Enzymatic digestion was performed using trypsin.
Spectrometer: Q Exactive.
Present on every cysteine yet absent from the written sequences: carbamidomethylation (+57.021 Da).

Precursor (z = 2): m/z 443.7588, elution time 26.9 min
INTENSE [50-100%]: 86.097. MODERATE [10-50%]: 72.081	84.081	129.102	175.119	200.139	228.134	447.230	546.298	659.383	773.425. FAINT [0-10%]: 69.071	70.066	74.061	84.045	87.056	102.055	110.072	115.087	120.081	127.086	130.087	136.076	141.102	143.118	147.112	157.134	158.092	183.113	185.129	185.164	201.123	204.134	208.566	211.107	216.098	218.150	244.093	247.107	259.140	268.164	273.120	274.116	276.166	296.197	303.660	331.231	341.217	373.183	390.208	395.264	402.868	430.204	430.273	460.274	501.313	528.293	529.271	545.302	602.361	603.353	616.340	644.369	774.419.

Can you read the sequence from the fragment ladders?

For precursor m/z 443.7588 and charge 2+: neutral mass 885.503 Da.

y ladder (C-terminus first), start = water + proton (19.018):
y1 175.119: +156.101 = R
y2 276.166: +101.047 = T
y3 390.208: +114.042 = N
y4 447.230: +57.022 = G
y5 546.298: +99.068 = V
y6 659.383: +113.085 = L/I
y7 773.425: +114.042 = N
MH+ exceeds the last y ion by 113.09, corresponding to L/I

b series read N-terminus first; origin at a proton (1.007):
b2 228.134: +227.127 = possibly A + R, or L/I + N, or Q + V
b3 341.217: +113.083 = L/I

Answer: the peptide is INIVGNTR, with calculated mass 885.503 Da. These steps cannot tell L from I.

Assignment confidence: 99%
Peak assignments: imm V (72.081), imm T (74.061), imm L/I (86.097), imm N (87.056), y1-17 (158.092), y1 (175.119), a2 (200.139), b2-17 (211.107), int(NT) (216.098), b2 (228.134), y2-17 (259.140), int(GNT) (273.120), y2 (276.166), b3 (341.217), y3-17 (373.183), y3 (390.208), y4-17 (430.204), y4 (447.230), y5-18 (528.293), y5-17 (529.271), y5 (546.298), y6 (659.383), y7 (773.425)